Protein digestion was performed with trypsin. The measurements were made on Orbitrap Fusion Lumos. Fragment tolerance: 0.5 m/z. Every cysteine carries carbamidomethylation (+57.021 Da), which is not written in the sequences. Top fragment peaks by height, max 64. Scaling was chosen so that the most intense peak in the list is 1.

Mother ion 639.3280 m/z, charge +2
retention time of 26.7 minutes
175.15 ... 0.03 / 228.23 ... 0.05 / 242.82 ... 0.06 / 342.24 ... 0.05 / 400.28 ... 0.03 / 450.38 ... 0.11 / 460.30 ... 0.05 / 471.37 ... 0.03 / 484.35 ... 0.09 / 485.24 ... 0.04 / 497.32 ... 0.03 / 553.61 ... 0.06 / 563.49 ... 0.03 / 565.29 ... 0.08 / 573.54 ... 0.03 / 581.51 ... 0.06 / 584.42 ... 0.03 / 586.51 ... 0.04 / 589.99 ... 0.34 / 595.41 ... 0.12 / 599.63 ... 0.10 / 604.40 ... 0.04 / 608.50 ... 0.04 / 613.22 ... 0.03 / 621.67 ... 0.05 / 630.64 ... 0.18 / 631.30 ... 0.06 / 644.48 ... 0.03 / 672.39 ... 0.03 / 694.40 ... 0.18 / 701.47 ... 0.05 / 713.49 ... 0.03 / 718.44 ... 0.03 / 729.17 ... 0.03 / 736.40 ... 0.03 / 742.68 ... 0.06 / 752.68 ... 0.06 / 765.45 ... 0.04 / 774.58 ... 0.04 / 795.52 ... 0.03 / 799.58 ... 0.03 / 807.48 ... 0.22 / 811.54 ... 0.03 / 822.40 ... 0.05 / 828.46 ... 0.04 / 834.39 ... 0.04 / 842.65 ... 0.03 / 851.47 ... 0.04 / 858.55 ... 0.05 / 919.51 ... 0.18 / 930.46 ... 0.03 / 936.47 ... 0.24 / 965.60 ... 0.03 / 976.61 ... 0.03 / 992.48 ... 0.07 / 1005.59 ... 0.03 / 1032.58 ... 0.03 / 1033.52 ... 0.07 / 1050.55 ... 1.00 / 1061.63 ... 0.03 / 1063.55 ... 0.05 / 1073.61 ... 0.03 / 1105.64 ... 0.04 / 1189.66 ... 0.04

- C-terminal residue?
  It is arginine (R).

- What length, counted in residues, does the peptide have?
  Peptide length = 11 residues.

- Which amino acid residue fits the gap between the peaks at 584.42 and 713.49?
  With a residue mass of 129.04, glutamate (E) matches the gap of 129.07.

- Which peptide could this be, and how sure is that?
  VKNELEDAGFR
Probability: 99%
Competing matches: none found

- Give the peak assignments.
  1050.55 [y9], 589.99 [y10^2+], 936.47 [y8], 807.48 [y7], 630.64 [precursor-H2O^2+], 919.51 [y8-NH3], 694.40 [y6], 450.38 [y4], 565.29 [y5], 1033.52 [y9-NH3], 228.23 [b2], 342.24 [b3], 828.46 [b7], 584.42 [b5], 713.49 [b6], 471.37 [b4], 175.15 [y1], 1032.58 [y9-H2O]

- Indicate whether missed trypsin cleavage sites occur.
  n = 1; after K2.

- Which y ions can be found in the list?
  y1, y4, y5, y6, y7, y8, y9 and y10.